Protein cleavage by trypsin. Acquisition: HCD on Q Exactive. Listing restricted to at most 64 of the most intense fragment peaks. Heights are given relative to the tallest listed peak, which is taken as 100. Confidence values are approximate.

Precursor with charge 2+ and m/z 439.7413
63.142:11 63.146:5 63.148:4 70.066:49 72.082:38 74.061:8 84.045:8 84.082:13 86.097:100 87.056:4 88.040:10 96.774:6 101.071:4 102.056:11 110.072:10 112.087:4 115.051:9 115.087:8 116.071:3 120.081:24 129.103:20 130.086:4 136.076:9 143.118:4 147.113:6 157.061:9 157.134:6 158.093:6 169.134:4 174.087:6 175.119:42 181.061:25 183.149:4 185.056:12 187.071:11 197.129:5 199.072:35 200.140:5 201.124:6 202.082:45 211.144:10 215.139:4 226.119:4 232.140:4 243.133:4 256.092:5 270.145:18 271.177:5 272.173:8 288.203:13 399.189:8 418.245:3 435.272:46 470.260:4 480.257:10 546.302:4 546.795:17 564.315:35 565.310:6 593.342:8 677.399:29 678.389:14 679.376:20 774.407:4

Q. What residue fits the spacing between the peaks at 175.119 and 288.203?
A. gap=113.084; residue=leucine or isoleucine (L/I); residue mass=113.084

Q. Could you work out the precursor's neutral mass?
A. 877.468 Da; that is (m/z − 1.00728) times 2.

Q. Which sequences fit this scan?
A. {"SNLEFLR": "99%"}

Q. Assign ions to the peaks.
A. [(84.045, "imm. E-H2O"), (86.097, "imm. L/I"), (87.056, "imm. N"), (102.056, "imm. E"), (112.087, "imm. R-NH3"), (120.081, "imm. F"), (158.093, "y1-NH3"), (174.087, "a2"), (175.119, "y1"), (185.056, "b2-NH3"), (202.082, "b2"), (215.139, "LE-CO internal"), (243.133, "LE internal"), (271.177, "y2-NH3"), (288.203, "y2"), (418.245, "y3-NH3"), (435.272, "y3"), (546.302, "y4-H2O"), (564.315, "y4"), (677.399, "y5")]

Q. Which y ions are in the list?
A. y1, y2, y3, y4 and y5.

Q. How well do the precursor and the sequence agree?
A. The m/z should be 439.7402 in theory, so the error is +2.6 ppm.

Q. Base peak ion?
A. m/z 86.097 corresponds to imm. L/I, i.e. the immonium ion of leucine or isoleucine.